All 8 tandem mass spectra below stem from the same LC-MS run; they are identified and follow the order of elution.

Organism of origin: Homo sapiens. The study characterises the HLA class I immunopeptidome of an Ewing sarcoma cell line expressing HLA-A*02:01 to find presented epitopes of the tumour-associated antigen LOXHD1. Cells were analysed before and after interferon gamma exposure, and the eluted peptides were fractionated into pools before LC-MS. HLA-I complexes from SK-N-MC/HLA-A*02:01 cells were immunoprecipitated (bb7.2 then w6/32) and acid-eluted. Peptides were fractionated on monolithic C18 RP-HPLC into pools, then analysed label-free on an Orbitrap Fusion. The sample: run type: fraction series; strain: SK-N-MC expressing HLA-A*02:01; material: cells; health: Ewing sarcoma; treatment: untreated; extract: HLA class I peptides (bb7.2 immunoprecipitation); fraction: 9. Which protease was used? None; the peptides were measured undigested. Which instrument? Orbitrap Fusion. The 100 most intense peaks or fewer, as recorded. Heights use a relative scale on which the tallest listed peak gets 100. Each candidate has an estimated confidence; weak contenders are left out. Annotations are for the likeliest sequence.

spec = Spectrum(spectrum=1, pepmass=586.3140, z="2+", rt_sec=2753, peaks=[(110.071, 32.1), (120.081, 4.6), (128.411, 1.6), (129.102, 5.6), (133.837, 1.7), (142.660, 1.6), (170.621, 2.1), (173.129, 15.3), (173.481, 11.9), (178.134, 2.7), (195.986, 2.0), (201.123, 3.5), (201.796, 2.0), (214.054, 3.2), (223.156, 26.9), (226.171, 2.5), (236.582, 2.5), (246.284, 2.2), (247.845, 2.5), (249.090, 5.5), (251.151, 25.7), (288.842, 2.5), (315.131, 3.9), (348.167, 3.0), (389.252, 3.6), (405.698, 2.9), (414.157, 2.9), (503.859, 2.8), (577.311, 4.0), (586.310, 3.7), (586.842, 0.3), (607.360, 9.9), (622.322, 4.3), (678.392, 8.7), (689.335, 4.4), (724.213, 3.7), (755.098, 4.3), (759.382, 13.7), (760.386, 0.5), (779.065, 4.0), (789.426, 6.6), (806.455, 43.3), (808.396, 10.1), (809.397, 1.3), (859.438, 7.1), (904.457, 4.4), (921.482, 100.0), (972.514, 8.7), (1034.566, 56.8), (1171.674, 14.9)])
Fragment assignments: y(3) +RTL at 389.252, y(5) +AF at 607.360, y(6) +A at 678.392, y(7) +Q at 806.455, y(8) +D at 921.482, y(9) +L at 1034.566, b(2) +HL at 251.151, y(7)-NH3 at 789.426, y(8)-NH3 at 904.457, b(3)-H2O at 348.167, a(2) at 223.156, precursor-H2O++ at 577.311, int. DQA at 315.131, immonium H at 110.071, immonium F at 120.081
Peptide call: HLDQAAFRTL
Confidence: confident, 99%
Calculated monoisotopic mass: 1170.6146 Da | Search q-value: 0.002 | Organism: Homo sapiens

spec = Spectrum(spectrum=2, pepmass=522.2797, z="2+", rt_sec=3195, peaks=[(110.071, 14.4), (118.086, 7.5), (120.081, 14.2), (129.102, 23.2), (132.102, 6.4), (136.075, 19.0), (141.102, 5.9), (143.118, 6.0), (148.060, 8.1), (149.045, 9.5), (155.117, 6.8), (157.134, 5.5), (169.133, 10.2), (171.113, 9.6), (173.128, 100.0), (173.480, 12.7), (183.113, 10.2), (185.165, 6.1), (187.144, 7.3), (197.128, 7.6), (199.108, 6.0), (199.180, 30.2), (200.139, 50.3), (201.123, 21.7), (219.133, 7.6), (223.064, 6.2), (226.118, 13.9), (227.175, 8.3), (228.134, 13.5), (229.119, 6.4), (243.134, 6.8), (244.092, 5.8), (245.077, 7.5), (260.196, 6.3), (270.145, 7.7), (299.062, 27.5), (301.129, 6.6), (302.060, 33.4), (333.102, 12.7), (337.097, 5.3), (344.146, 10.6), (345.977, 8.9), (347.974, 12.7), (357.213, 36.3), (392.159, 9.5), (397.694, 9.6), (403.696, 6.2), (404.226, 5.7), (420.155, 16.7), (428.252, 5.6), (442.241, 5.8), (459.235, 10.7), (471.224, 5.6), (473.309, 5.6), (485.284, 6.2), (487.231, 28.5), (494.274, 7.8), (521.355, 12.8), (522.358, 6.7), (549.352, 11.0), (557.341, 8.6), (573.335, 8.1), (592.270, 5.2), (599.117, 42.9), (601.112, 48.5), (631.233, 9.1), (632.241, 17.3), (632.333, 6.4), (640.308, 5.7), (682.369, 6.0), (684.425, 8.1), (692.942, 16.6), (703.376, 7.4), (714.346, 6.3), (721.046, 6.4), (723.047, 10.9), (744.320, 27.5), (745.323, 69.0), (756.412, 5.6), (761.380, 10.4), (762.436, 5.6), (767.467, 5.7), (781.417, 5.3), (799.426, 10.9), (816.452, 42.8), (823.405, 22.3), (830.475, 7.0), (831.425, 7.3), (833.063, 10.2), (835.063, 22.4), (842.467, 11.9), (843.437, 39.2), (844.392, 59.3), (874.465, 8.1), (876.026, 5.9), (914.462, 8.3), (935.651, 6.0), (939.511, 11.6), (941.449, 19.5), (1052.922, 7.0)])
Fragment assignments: y(1) +L at 132.102, y(3) +PQ at 357.213, y(4) +H at 494.274, y(6) +VY at 756.412, y(7) +S at 843.437, b(2) +SL at 201.123, y(2)-NH3 at 243.134, y(5)-NH3 at 640.308, b(2)-H2O at 183.113, b(3)-H2O at 270.145, a(2) at 173.128, int. SVYH at 487.231, immonium H at 110.071, immonium Y at 136.075
Peptide call: SLSVYHPQL
Confidence: confident, 98%
Calculated monoisotopic mass: 1042.5447 Da | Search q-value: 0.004

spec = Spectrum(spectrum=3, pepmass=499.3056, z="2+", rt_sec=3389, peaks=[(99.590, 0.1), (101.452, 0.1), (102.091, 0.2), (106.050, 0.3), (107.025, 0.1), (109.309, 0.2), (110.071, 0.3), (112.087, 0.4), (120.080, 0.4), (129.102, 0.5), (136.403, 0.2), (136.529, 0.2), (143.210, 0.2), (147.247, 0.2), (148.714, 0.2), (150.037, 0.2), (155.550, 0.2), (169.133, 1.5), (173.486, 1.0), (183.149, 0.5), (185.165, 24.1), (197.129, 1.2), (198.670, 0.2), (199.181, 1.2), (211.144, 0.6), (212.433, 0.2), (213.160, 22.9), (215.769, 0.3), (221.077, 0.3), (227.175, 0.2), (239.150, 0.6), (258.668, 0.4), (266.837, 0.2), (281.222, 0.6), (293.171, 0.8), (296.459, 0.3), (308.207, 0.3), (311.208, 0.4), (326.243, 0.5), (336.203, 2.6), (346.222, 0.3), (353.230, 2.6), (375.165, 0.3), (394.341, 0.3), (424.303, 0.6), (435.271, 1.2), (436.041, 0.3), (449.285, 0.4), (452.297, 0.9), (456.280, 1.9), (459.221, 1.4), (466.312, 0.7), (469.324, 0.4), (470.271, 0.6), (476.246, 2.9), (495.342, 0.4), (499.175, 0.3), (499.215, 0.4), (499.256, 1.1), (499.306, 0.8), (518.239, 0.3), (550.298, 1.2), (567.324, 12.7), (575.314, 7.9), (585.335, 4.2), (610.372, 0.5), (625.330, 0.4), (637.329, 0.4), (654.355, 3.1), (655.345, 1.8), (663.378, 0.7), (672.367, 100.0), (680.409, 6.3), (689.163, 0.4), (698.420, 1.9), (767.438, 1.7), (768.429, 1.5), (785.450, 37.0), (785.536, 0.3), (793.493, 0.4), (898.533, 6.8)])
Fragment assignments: y(1) +S at 106.050, y(2) +D at 221.077, y(4) +RV at 476.246, y(5) +V at 575.314, y(6) +P at 672.367, y(7) +L at 785.450, y(8) +L at 898.533, b(2) +VL at 213.160, b(3) +L at 326.243, y(4)-NH3 at 459.221, y(6)-H2O at 654.355, y(6)-NH3 at 655.345, y(7)-H2O at 767.438, y(7)-NH3 at 768.429, a(2) at 185.165, precursor++ at 499.306, int. PV-CO at 169.133, int. LP-CO at 183.149, int. PV at 197.129, int. LL-CO at 199.181, int. LP at 211.144, int. LL at 227.175, int. PVR at 353.230, int. PVRV at 452.297, int. LPVR at 466.312, int. VRVD at 470.271, int. PVRVD at 567.324, immonium R-NH3 at 112.087
Peptide call: VLLPVRVDS
Confidence: confident, 99%
Calculated monoisotopic mass: 996.5968 Da | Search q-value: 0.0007 | Organism: Homo sapiens

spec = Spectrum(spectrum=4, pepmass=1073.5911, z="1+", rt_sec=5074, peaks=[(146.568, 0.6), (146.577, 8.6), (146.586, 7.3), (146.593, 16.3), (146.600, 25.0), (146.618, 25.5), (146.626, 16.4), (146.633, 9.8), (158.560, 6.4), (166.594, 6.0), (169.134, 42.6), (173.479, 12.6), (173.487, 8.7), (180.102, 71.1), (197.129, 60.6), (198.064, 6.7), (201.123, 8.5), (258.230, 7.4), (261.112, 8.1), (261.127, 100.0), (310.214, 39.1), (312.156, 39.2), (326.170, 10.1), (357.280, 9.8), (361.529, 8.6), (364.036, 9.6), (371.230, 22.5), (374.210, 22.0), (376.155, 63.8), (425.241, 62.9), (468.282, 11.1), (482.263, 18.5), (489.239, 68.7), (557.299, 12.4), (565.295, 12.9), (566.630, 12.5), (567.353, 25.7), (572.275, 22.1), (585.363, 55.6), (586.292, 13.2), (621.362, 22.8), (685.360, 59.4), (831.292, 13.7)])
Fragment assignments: y(6) at 585.363, b(2) +IM[Oxidation] at 261.127, b(3) +I at 374.210, b(4) +D at 489.239, b(5) +P at 586.292, b(6) +V at 685.360, y(2)-H2O at 201.123, y(4)-H2O at 371.230, y(6)-H2O at 567.353, b(2)-CH4SO at 197.129, b(3)-CH4SO at 310.214, b(4)-CH4SO at 425.241, b(6)-CH4SO at 621.362, int. DPV at 312.156, int. IDP at 326.170, int. M[Oxidation]ID at 376.155, int. PVLGT at 468.282
Peptide call: IM[Oxidation]IDPVLGTV
Confidence: confident, 99%
Calculated monoisotopic mass: 1072.5838 Da | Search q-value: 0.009 | Organism: Homo sapiens

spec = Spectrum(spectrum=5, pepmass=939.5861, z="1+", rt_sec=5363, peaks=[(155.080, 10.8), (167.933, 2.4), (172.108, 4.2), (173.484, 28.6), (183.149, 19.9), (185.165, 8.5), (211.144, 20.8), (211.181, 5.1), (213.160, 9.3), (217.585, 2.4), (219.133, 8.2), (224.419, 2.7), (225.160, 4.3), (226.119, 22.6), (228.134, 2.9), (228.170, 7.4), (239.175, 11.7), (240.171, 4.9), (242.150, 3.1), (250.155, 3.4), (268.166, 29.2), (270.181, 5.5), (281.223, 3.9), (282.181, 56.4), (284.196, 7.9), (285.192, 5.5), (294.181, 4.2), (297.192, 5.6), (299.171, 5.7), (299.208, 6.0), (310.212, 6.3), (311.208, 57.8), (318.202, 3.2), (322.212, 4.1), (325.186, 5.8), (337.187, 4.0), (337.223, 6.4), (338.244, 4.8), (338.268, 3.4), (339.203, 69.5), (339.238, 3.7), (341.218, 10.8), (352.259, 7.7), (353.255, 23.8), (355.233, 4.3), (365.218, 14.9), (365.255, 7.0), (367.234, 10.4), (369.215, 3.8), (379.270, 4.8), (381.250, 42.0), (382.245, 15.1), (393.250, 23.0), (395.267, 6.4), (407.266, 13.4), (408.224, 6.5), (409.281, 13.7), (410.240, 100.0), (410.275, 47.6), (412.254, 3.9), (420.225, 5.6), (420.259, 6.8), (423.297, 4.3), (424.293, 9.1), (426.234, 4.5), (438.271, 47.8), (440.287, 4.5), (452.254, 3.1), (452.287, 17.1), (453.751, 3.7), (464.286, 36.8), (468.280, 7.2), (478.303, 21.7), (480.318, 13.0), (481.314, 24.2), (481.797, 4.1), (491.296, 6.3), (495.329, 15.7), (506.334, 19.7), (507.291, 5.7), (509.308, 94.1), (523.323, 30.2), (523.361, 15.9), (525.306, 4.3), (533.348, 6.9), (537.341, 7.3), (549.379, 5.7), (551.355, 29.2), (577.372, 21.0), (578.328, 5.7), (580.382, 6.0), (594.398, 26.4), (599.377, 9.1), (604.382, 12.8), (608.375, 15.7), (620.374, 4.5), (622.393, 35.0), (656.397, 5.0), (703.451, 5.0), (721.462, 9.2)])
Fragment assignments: y(2) +SL at 219.133, y(3) +V at 318.202, y(6) +PLA at 599.377, y(7) +G at 656.397, b(2) +VL at 213.160, b(3) +A at 284.196, b(4) +G at 341.218, b(5) +P at 438.271, b(6) +L at 551.355, b(7) +A at 622.393, b(8) +V at 721.462, b(5)-H2O at 420.259, b(6)-H2O at 533.348, b(7)-H2O at 604.382, b(8)-H2O at 703.451, a(2) at 185.165, a(5) at 410.275, a(6) at 523.361, a(7) at 594.398
Peptide call: VLAGPLAVSL
Confidence: probable, 90%
Calculated monoisotopic mass: 938.5801 Da | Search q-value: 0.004 | Organism: Homo sapiens

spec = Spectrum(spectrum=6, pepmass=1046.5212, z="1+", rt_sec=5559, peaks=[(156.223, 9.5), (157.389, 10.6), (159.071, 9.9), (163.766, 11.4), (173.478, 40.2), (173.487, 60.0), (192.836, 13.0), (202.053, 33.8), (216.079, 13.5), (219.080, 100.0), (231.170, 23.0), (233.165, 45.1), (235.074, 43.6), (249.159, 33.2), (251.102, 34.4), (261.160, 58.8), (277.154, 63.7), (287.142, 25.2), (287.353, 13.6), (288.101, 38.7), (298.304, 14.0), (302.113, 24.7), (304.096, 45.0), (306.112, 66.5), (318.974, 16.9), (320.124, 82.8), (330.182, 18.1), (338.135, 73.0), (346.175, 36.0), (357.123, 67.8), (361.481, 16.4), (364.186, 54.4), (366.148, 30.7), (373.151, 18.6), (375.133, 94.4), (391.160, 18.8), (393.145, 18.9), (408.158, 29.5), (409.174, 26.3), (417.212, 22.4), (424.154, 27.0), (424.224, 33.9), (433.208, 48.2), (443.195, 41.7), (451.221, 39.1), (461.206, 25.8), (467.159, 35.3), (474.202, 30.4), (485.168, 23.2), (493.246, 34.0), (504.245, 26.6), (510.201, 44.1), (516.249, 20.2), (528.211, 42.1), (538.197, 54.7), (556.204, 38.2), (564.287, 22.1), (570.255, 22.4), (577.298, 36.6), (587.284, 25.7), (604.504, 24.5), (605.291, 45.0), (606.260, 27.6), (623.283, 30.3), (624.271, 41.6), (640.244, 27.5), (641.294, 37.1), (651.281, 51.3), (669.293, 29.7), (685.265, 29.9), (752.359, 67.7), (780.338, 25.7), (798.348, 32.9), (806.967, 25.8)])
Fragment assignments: y(2) +IV at 231.170, b(2) +AM[Oxidation] at 219.080, b(3) +S at 306.112, b(4) +S at 393.145, b(5) +Y at 556.204, b(6) +L at 669.293, b(4)-H2O at 375.133, b(5)-H2O at 538.197, b(6)-CH4SO at 605.291, b(6)-H2O at 651.281, b(7)-CH4SO at 752.359, b(7)-H2O at 798.348, a(5) at 528.211, a(6) at 641.294
Peptide call: AM[Oxidation]SSYLFIV
Confidence: confident, 99%
Calculated monoisotopic mass: 1045.5154 Da | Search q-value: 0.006 | Organism: Homo sapiens

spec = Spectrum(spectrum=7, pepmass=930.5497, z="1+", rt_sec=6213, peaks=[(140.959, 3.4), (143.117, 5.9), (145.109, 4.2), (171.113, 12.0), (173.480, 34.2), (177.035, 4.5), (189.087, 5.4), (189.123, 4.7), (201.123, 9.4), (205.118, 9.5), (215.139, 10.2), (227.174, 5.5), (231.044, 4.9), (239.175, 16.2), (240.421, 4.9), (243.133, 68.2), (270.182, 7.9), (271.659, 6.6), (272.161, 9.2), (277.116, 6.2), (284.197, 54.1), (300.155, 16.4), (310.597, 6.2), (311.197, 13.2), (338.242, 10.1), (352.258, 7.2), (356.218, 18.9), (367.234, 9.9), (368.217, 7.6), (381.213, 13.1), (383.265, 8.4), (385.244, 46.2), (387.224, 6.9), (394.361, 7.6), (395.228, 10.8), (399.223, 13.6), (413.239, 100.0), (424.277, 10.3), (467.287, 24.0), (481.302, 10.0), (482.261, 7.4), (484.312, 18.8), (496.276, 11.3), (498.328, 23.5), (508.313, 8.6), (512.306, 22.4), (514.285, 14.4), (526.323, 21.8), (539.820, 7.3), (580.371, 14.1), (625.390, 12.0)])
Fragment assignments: y(2) +SV at 205.118, b(2) +GL at 171.113, b(3) +L at 284.197, b(4) +E at 413.239, b(5) +I at 526.323, b(6) +V at 625.390, y(4)-H2O at 387.224, b(4)-H2O at 395.228, b(5)-H2O at 508.313, a(2) at 143.117, a(4) at 385.244, a(5) at 498.328, int. LLE at 356.218
Peptide call: GLLEIVTSV
Confidence: confident, 98%
Calculated monoisotopic mass: 929.5433 Da | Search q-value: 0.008 | Organism: Homo sapiens

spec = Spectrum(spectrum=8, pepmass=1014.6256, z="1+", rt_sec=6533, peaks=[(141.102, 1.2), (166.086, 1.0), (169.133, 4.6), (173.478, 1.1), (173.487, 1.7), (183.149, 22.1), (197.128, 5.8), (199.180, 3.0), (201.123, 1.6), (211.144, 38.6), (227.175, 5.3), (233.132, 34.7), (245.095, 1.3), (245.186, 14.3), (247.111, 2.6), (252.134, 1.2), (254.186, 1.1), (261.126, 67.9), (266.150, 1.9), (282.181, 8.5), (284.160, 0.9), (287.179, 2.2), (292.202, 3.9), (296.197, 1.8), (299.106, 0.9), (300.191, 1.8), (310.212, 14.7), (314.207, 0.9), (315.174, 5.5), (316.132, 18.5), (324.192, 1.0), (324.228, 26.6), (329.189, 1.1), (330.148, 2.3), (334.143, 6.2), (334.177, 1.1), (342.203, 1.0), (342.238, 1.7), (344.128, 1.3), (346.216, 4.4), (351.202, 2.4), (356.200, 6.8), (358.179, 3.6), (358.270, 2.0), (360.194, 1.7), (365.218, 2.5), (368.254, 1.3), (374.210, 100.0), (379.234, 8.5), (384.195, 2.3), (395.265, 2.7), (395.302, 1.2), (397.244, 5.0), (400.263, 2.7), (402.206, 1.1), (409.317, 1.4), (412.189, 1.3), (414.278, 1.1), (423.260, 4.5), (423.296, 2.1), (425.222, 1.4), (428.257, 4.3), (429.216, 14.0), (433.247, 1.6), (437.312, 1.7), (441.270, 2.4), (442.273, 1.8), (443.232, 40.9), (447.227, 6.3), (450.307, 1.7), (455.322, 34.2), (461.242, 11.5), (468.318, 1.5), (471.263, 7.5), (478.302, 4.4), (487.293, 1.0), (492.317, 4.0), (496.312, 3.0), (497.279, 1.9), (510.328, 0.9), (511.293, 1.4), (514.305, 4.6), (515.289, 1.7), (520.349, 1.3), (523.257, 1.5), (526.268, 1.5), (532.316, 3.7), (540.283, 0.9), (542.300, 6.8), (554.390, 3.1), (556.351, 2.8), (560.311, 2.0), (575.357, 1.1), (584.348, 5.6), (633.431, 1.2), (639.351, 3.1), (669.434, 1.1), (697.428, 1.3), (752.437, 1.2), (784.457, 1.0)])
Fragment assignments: y(2) +LL at 245.186, y(3) +L at 358.270, y(4) +P at 455.322, y(5) +V at 554.390, b(2) +M[Oxidation]L at 261.126, b(3) +L at 374.210, b(4) +S at 461.242, b(5) +V at 560.311, y(2)-H2O at 227.175, y(4)-H2O at 437.312, b(2)-CH4SO at 197.128, b(3)-CH4SO at 310.212, b(4)-CH4SO at 397.244, b(4)-H2O at 443.232, b(5)-CH4SO at 496.312, b(5)-H2O at 542.300, b(6)-H2O at 639.351, b(7)-H2O at 752.437, a(2) at 233.132, a(3) at 346.216, a(4) at 433.247, a(5) at 532.316, int. PL-CO at 183.149, int. LS at 201.123, int. PL at 211.144, int. SVP-H2O at 266.150, int. LSV-H2O at 282.181, int. SVP at 284.160, int. LLS-H2O at 296.197, int. LSV at 300.191, int. LLS at 314.207, int. PLL at 324.228, int. VPLL at 423.296
Peptide call: M[Oxidation]LLSVPLLL
Confidence: confident, 99%
Calculated monoisotopic mass: 1013.6195 Da | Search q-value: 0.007 | Organism: Homo sapiens